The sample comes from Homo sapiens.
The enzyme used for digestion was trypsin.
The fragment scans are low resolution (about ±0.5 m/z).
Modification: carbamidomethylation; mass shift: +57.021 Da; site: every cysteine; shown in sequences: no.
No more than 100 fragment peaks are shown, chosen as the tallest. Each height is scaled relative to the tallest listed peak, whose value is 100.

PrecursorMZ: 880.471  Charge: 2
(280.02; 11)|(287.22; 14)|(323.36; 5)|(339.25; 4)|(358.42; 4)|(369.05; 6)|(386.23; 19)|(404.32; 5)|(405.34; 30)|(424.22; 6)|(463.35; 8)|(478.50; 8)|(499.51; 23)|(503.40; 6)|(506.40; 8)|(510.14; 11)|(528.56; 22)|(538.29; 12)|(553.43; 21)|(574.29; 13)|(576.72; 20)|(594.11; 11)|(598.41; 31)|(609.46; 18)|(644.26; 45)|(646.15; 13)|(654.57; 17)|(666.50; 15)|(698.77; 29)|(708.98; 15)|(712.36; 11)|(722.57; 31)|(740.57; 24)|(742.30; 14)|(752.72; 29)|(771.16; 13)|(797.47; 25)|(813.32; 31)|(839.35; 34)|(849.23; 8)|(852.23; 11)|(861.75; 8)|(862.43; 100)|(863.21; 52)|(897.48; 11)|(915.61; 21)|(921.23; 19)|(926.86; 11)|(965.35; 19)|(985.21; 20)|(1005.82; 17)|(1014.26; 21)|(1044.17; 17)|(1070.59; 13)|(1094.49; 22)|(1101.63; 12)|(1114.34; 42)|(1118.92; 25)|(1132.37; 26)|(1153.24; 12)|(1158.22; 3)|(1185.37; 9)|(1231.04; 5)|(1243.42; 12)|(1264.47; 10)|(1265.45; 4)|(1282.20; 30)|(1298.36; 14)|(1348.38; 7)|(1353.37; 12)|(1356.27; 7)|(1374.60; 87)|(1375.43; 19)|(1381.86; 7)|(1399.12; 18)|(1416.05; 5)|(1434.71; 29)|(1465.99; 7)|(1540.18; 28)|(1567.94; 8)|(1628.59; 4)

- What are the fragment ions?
  - b2, 287.22
- b3-17, 369.05
- b3, 386.23
- b5, 646.15
- y7, 797.47
- b10-18, 1101.63
- y10, 1114.34
- b11-18, 1264.47
- b11-18 isotope, 1265.45
- y12, 1374.60
- y12 isotope, 1375.43

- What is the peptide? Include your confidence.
  [Acetyl]-MLVLFETSVGYAIFK
Estimated confidence: 99%

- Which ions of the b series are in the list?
  b2, b3 and b5.

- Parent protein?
  Nucleolar protein 58 (NOP58, Q9Y2X3), residues 1 to 15.

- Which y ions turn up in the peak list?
  y7, y10 and y12.